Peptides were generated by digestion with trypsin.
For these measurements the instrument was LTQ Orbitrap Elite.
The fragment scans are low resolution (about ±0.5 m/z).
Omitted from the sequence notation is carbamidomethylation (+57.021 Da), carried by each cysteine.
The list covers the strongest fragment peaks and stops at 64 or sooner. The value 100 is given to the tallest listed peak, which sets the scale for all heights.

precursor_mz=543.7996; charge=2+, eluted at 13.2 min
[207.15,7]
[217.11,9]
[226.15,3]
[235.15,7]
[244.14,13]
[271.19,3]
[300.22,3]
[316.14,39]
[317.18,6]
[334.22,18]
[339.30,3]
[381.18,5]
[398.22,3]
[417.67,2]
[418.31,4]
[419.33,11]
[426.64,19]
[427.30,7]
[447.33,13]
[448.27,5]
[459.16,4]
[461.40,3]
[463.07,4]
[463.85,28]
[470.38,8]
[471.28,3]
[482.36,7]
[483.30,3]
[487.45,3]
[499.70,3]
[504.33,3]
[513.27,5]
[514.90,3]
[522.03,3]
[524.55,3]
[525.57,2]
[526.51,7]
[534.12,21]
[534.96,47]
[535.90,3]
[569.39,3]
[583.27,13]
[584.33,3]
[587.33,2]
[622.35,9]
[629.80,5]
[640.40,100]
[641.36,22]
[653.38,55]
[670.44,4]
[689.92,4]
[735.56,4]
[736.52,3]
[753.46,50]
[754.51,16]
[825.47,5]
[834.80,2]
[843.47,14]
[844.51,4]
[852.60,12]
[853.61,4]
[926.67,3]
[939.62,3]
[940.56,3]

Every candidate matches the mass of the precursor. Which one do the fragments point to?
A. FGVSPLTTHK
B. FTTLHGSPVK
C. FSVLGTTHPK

C, namely FSVLGTTHPK.

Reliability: 0.99
Ions assigned: y2 244.14, y3 381.18, y4 482.36, y5 583.27, y6 640.40, y7 753.46, y8 852.60, y9 939.62, y9 2+ 470.38, b2 235.15, b3 334.22, b4 447.33, b5 504.33, b8 843.47, b9 940.56, y2-H2O 226.15, y6-H2O 622.35, b2-H2O 217.11, b3-H2O 316.14, b6-H2O 587.33, b8-H2O 825.47, a2 207.15, a4 419.33, precursor-H2O 2+ 534.96, b4 isotope 448.27, y4 isotope 483.30, y5 isotope 584.33, y6 isotope 641.36, y7 isotope 754.51, b8 isotope 844.51, y8 isotope 853.61